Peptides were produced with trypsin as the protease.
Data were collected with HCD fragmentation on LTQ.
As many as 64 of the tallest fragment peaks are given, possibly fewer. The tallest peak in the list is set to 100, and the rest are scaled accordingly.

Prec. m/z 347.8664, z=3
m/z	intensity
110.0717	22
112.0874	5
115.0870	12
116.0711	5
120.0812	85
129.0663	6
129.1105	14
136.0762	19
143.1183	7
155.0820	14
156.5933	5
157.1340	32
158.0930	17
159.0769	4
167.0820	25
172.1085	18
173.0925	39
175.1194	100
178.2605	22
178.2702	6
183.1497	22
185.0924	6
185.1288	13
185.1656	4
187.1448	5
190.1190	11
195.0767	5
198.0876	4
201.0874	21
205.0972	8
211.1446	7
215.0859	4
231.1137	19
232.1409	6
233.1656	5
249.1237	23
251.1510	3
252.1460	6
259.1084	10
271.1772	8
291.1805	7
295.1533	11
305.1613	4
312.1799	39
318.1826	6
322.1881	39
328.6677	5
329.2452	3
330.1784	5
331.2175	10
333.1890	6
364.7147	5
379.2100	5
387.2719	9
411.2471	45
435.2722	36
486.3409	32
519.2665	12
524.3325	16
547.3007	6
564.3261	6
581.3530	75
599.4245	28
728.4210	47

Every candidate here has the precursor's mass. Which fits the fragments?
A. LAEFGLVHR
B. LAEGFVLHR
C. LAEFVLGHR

Choice A (LAEFGLVHR). Matched b and y fragment ions: 10 for A, 7 for B and 8 for C.

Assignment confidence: 99%
Fragment matches: 110.0717 [Imm-H], 112.0874 [Imm-R-NH3], 120.0812 [Imm-F], 156.5933 [y2(2+)], 157.1340 [a2], 158.0930 [y1-NH3], 173.0925 [AE-CO internal], 175.1194 [y1], 185.1288 [b2], 201.0874 [AE internal], 205.0972 [FG internal], 291.1805 [y5(2+)], 295.1533 [y2-NH3], 312.1799 [y2], 318.1826 [FGL internal], 364.7147 [y6(2+)], 411.2471 [y3], 524.3325 [y4], 564.3261 [y5-NH3], 581.3530 [y5], 728.4210 [y6]